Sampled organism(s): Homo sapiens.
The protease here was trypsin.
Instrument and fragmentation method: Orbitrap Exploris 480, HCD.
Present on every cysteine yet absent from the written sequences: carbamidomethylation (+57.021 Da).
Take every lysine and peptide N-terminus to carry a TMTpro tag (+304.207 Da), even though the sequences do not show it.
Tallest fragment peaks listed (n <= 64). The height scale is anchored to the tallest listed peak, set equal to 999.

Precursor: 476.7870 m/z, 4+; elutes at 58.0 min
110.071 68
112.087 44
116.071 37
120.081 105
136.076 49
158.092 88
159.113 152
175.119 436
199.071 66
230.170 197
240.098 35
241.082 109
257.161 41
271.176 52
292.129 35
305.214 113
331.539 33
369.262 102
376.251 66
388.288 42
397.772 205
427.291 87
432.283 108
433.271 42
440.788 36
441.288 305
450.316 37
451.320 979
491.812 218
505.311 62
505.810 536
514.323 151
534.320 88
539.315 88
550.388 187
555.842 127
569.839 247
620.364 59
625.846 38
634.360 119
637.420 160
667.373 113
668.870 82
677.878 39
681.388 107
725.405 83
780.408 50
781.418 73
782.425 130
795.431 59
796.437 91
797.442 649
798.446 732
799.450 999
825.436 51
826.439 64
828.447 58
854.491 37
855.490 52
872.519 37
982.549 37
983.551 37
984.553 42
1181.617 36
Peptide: KGSEQESVK
Chance of being right: 0.99
Alternatives: none close
Elemental formula: C64[13C]21H145N15[15N]6O26; Calculated mass: 1903.1196 Da; Intensity explained: 34%; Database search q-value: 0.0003; Organism: Homo sapiens; Residues the ladder does not order: none
Marked peaks: 451.320 -> y1 | 550.388 -> y2 | 637.420 -> y3 | 369.262 -> b1++ | 397.772 -> b2++ | 441.288 -> b3++ | 505.810 -> b4++ | 569.839 -> b5++ | 634.360 -> b6++ | 677.878 -> b7++ | 432.283 -> b3-H2O++ | 625.846 -> b6-NH3++ | 668.870 -> b7-H2O++ | 305.214 -> intact tag